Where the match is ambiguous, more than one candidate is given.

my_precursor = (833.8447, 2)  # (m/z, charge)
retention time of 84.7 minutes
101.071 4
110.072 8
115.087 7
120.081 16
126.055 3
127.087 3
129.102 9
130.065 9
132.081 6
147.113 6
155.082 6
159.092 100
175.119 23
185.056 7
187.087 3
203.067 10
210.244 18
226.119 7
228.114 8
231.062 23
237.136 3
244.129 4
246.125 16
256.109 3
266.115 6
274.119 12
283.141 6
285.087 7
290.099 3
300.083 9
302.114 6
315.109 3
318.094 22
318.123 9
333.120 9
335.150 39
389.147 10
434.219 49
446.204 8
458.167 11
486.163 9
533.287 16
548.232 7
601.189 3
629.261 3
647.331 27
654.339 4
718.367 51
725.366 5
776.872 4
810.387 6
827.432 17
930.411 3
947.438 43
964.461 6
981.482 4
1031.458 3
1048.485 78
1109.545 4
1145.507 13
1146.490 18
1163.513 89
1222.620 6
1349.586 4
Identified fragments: y1 at 175.119; y2 at 335.150; y3 at 434.219; y4 at 533.287; y5 at 647.331; y6 at 718.367; y8 at 947.438; y9 at 1048.485; y10 at 1163.513; y11 at 1349.586; b2 at 231.062; b3 at 318.094; y2-NH3 at 318.123; y8-NH3 at 930.411; y9-NH3 at 1031.458; y10-H2O at 1145.507; y10-NH3 at 1146.490; b3-H2O at 300.083; b4-H2O at 486.163; b5-H2O at 601.189; a2 at 203.067; a3 at 290.099; int SW-CO at 246.125; int SW-H2O at 256.109; int SW at 274.119; int WD at 302.114; int DSW at 389.147; imm. W at 159.092
Proposed sequence: DDSWDTNDANVVC(+57.02)R
P(correct): 0.99
Mods: carbamidomethylation on C13; Theoretical neutral mass: 1665.6689 Da; Precursor mass error: +3.6 ppm; Intensity explained: 74%; From protein: Scavenger receptor cysteine-rich domain-containing protein DMBT1 (DMBT1, Q9UGM3); Observed mass: 1665.675 Da; Stretches of unproven order: N7-D8

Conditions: Origin (species): Homo sapiens. Sample details: material: stimulated saliva; extract: LysC and trypsin digest; method: nano-LC C18 reversed phase, Q Exactive HF, top12 DDA HCD. Fragmentation used: HCD.